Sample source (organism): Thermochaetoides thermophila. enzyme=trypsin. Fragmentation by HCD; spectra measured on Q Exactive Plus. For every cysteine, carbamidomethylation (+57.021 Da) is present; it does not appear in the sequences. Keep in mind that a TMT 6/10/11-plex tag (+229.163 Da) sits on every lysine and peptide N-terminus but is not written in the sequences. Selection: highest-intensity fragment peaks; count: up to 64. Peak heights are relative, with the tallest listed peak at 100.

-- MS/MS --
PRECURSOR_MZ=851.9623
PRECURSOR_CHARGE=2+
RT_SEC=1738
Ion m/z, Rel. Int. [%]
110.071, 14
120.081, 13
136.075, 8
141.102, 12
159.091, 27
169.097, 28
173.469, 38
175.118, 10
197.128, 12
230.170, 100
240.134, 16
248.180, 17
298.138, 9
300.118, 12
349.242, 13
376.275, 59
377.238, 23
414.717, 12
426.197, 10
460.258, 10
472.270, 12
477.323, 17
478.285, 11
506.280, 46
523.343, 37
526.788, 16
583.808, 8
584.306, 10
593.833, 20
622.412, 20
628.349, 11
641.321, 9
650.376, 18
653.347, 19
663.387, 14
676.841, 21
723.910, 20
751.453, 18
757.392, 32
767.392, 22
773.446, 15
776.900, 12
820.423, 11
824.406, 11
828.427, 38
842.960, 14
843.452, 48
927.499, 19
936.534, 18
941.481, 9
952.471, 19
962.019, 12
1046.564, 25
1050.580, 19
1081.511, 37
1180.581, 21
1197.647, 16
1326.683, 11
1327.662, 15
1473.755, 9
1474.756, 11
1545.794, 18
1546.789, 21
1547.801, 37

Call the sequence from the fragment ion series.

Precursor: m/z 851.9623; charge: 2+; neutral mass: 1701.910 Da.

The y series goes from the C-terminus, and its starting value is water plus a proton (19.018):
y1 376.275: +357.257 = K(+229.16)
y2 523.343: +147.068 = F
y3 622.412: +99.069 = V
y4 751.453: +129.041 = E
y6 936.534: +185.081 = tentatively A + N, or G + Q, order unknown
y7 1050.580: +114.046 = N
y8 1197.647: +147.067 = F
y9 1326.683: +129.036 = E
From the last y ion to the whole peptide (MH+): 376.23 = F with the terminal +229.16

b series, N-terminal residue first, counted from a proton (1.007):
b1 377.238: +376.231 = F with the terminal +229.16
b2 506.280: +129.042 = E
b3 653.347: +147.067 = F
b4 767.392: +114.045 = N
b5 824.406: +57.014 = G
b6 952.471: +128.065 = Q
b7 1081.511: +129.040 = E
b8 1180.581: +99.070 = V
The whole peptide (MH+ - H2O) lies 504.33 above the last b ion, matching tentatively F + K(+229.16), order unknown

The match is the peptide FEFNGQEVFK. Its calculated mass is 1701.913 Da.

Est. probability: 0.99
Interpreted peaks:
imm. F: 120.08
tag ion: 230.17
a1+: 349.24
y1+: 376.28
b1+: 377.24
y6-NH3++: 460.26
a2+: 478.29
b2+: 506.28
y2+: 523.34
y3+: 622.41
b3+: 653.35
y4+: 751.45
b4+: 767.39
b5+: 824.41
parent-H2O++: 842.96
parent-NH3++: 843.45
y6+: 936.53
b6+: 952.47
y7+: 1050.58
b7+: 1081.51
b8+: 1180.58
y8+: 1197.65
y9+: 1326.68